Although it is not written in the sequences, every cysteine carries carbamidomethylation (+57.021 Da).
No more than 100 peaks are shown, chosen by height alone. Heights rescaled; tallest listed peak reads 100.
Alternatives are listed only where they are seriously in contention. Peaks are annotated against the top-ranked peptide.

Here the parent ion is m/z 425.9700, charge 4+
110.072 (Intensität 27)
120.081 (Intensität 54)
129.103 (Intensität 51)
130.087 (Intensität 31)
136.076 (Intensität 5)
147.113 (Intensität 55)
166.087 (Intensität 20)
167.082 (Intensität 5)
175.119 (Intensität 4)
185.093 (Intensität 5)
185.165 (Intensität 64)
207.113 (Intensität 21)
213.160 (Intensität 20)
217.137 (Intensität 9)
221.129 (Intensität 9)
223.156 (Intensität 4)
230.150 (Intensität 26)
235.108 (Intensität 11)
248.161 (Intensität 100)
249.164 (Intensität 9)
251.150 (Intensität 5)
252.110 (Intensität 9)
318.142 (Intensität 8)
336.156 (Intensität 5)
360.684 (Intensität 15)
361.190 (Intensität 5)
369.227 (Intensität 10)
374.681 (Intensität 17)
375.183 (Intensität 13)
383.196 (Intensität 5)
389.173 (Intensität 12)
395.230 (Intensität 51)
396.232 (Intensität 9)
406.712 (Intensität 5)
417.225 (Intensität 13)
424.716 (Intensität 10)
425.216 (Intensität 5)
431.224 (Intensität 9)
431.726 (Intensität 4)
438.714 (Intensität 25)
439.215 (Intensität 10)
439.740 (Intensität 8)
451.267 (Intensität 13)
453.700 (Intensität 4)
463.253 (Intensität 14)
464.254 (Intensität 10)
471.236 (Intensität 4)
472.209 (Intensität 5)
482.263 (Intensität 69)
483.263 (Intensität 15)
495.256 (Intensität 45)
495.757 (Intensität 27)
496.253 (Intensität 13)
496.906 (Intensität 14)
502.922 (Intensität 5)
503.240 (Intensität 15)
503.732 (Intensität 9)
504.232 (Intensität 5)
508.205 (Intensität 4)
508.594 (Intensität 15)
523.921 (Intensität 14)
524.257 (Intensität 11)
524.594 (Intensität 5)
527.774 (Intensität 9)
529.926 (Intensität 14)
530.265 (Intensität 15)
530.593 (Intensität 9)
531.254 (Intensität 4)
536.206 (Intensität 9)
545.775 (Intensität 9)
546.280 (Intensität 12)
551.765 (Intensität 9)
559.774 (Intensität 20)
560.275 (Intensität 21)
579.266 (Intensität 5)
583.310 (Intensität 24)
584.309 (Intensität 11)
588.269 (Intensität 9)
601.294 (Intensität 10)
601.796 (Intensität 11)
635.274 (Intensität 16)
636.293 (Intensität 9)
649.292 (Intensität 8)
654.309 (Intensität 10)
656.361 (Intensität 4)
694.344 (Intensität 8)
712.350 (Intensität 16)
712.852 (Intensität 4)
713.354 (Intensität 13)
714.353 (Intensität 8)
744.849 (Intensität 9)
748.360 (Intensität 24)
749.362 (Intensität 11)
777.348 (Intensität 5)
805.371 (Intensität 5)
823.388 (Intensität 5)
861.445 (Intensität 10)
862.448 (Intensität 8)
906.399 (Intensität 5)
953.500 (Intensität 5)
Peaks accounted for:
| m/z | ion |
|---|---|
| 147.113 | y1 |
| 248.161 | y2 |
| 395.230 | y3 |
| 482.263 | y4 |
| 583.310 | y5 |
| 712.350 | y6 |
| 953.500 | y8 |
| 545.775 | y9²⁺ |
| 744.849 | y12²⁺ |
| 496.906 | y12³⁺ |
| 529.926 | y13³⁺ |
| 213.160 | b2 |
| 748.360 | b6 |
| 374.681 | b6²⁺ |
| 861.445 | b7 |
| 431.224 | b7²⁺ |
| 495.256 | b8²⁺ |
| 559.774 | b9²⁺ |
| 129.103 | y1-H2O |
| 130.087 | y1-NH3 |
| 230.150 | y2-H2O |
| 464.254 | y4-H2O |
| 694.344 | y6-H2O |
| 823.388 | y7-NH3 |
| 712.852 | y12-CH4SO²⁺ |
| 601.294 | b10-H2O²⁺ |
| 601.796 | b10-NH3²⁺ |
| 185.165 | a2 |
| 207.113 | internal SF-CO |
| 223.156 | internal HL-CO |
| 235.108 | internal SF |
| 251.150 | internal HL |
| 252.110 | internal NH |
| 336.156 | internal TSF |
| 536.206 | internal M(+15.99)NHH |
| 110.072 | immonium H |
| 120.081 | immonium F |
| 249.164 | y2 M+1 |
| 375.183 | b6²⁺ M+1 |
| 396.232 | y3 M+1 |
| 431.726 | b7²⁺ M+1 |
| 483.263 | y4 M+1 |
| 495.757 | b8²⁺ M+1 |
| 530.265 | y13³⁺ M+1 |
| 546.280 | y9²⁺ M+1 |
| 560.275 | b9²⁺ M+1 |
| 584.309 | y5 M+1 |
| 713.354 | y6 M+1 |
| 714.353 | y6 M+2 |
| 749.362 | b6 M+1 |
| 862.448 | b7 M+1 |
Possible sequences:
1. IVM(+15.99)NHHLQETSFTK - probable, 90%
Monoisotopic mass: 1699.8352 Da
Precursor error: +9.2 ppm
Bond coverage: 11 of 13
Protein match: Translationally-controlled tumor protein (TPT1, P13693)
Location: 72-85
Observed mass: 1699.851 Da

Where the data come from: The analysed material came from Homo sapiens. Dissociation method: HCD.